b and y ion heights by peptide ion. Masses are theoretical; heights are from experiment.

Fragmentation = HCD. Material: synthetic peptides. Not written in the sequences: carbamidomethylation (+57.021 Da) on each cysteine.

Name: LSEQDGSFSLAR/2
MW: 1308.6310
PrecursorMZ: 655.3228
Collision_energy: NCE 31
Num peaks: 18
175.119 14 y1
201.123 24 b2
246.156 18 y2
330.166 5 b3
359.240 12 y3
446.272 33 y4
458.225 4 b4
490.743 10 y9^2
555.265 4 y10^2
573.251 7 b5
593.341 35 y5
598.781 3 y11^2
680.373 21 y6
737.394 81 y7
852.421 100 y8
980.480 52 y9
1109.522 24 y10
1196.554 26 y11

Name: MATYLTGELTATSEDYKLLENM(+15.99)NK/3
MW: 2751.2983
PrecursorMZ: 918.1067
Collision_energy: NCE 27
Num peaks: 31
147.113 3 y1
203.085 19 b2
261.156 4 y2
304.133 26 b3
408.191 3 y3
467.196 9 b4
522.234 12 y4
580.280 10 b5
584.805 4 y9^2
651.277 9 y5
681.328 5 b6
764.361 7 y6
800.880 4 y13^2
836.398 12 y14^2
867.392 4 b8
877.445 8 y7
886.922 19 y15^2
943.464 22 y16^2
980.476 3 b9
1007.986 13 y17^2
1036.496 77 y18^2
1087.020 100 y19^2
1143.562 43 y20^2
1168.603 11 y9
1225.094 19 y21^2
1275.618 18 y22^2
1283.630 6 y10
1311.136 3 y23^2
1412.673 3 y11
1499.705 4 y12
1600.752 7 y13

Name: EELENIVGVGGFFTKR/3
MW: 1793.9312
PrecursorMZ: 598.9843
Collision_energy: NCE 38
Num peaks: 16
175.119 59 y1
259.092 27 b2
276.169 8 y4^2
372.177 8 b3
404.262 13 y3
406.724 29 y7^2
456.259 28 y8^2
484.769 22 y9^2
534.303 15 y10^2
551.330 26 y4
590.846 7 y11^2
755.420 22 y6
812.441 100 y7
911.510 15 y8
968.531 84 y9
1067.600 31 y10

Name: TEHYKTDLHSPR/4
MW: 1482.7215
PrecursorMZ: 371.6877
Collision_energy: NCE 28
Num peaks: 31
136.589 2 y2^2
175.119 18 y1
180.106 5 y3^2
231.098 8 b2
248.635 50 y4^2
272.172 43 y2
305.177 59 y5^2
318.510 1 y8^3
330.161 3 b5^2
330.163 3 b8^3
359.204 100 y3
362.690 34 y6^2
368.156 12 b3
372.865 8 y9^3
375.849 5 b9^3
380.685 1 b6^2
413.214 28 y7^2
418.551 60 y10^3
438.198 14 b7^2
461.565 29 y11^3
477.262 18 y8^2
494.740 5 b8^2
496.263 29 y4
531.220 2 b4
558.793 24 y9^2
563.270 4 b9^2
609.347 8 y5
659.315 2 b5
724.374 5 y6
825.421 11 y7
875.389 2 b7

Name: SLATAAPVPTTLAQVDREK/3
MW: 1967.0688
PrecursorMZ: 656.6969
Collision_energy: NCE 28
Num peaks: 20
147.113 4 y1
201.123 71 b2
272.160 19 b3
373.208 7 b4
432.257 3 y3
444.245 4 b5
515.282 3 b6
547.283 3 y4
629.344 53 y11^2
646.352 2 y5
678.878 2 y12^2
727.404 100 y13^2
762.923 51 y14^2
798.441 34 y15^2
845.448 4 y7
848.965 38 y16^2
884.484 47 y17^2
958.532 2 y8
1257.680 17 y11
1453.801 4 y13

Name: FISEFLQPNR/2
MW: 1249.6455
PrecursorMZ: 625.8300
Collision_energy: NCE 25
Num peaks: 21
175.119 2 y1
261.160 34 b2
289.162 1 y2
348.192 7 b3
386.215 49 y3
387.716 2 y6^2
452.238 1 y7^2
477.234 8 b4
495.754 4 y8^2
514.273 27 y4
552.296 2 y9^2
624.303 7 b5
627.357 23 y5
737.387 3 b6
774.426 23 y6
865.445 4 b7
903.468 11 y7
962.498 1 b8
990.500 100 y8
1076.541 1 b9
1103.584 2 y9

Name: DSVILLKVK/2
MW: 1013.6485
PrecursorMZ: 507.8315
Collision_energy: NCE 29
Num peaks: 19
147.113 17 y1
203.066 26 b2
246.181 11 y2
300.726 1 y5^2
302.135 39 b3
357.268 10 y6^2
374.276 18 y3
406.802 26 y7^2
415.219 23 b4
450.318 18 y8^2
487.360 40 y4
528.303 11 b5
600.444 90 y5
641.387 4 b6
713.528 100 y6
769.482 1 b7
812.597 17 y7
868.550 6 b8
899.629 1 y8

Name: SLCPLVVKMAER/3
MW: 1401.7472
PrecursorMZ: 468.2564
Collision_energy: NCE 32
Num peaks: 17
175.119 20 y1
201.123 27 b2
304.162 4 y2
317.671 8 y5^2
361.154 7 b3
367.205 6 y6^2
375.199 16 y3
416.739 15 y7^2
473.281 22 y8^2
506.239 46 y4
521.807 100 y9^2
601.823 99 y10^2
634.334 62 y5
733.403 92 y6
832.471 61 y7
945.555 26 y8
1042.608 6 y9

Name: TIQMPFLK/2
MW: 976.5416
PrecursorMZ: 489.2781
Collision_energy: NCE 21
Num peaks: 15
147.113 3 y1
215.139 39 b2
252.663 1 y4^2
260.197 1 y2
343.198 9 b3
382.212 11 y6^2
407.265 1 y3
438.754 4 y7^2
474.238 2 b4
504.318 14 y4
635.359 18 y5
718.359 1 b6
763.417 100 y6
831.443 1 b7
876.501 1 y7

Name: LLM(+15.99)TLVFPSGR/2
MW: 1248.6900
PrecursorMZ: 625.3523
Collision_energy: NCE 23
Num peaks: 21
175.119 1 y1
227.175 9 b2
232.140 1 y2
282.150 1 y5^2
319.172 2 y3
374.211 15 b3
416.225 39 y4
475.258 13 b4
512.268 38 y9^2
563.294 70 y5
568.810 10 y10^2
588.343 32 b5
662.362 100 y6
687.411 24 b6
775.446 16 y7
834.479 10 b7
876.494 32 y8
931.532 1 b8
1018.564 1 b9
1023.529 16 y9
1136.613 1 y10

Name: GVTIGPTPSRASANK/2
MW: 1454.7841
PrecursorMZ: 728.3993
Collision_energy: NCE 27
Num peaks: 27
147.113 7 y1
157.097 5 b2
258.145 52 b3
261.156 10 y2
332.193 5 y3
371.229 6 b4
415.728 2 y8^2
419.225 2 y4
428.250 14 b5
490.262 3 y5
514.778 25 y10^2
543.289 67 y11^2
599.831 41 y12^2
626.351 3 b7
650.354 55 y13^2
655.347 2 b14^2
699.889 2 y14^2
830.448 23 y8
931.496 4 y9
1028.548 72 y10
1037.574 2 b11
1085.570 100 y11
1124.606 4 b12
1195.643 8 b13
1198.654 10 y12
1299.702 3 y13
1309.686 8 b14

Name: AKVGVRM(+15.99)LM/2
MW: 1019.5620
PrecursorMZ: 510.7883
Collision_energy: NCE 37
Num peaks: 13
150.058 16 y1
200.139 76 b2
263.142 3 y2
299.208 34 b3
356.229 2 b4
379.721 2 b7^2
410.178 2 y3
475.270 11 y8^2
566.279 7 y4
665.347 7 y5
722.369 95 y6
758.434 85 b7
821.437 100 y7

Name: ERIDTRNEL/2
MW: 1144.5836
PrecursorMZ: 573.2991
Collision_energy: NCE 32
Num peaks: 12
132.102 3 y1
286.151 8 b2
386.209 11 b6^2
399.235 2 b3
443.230 8 b7^2
507.752 33 b8^2
508.778 61 y8^2
514.262 87 b4
615.310 6 b5
632.336 100 y5
747.363 19 y6
860.447 24 y7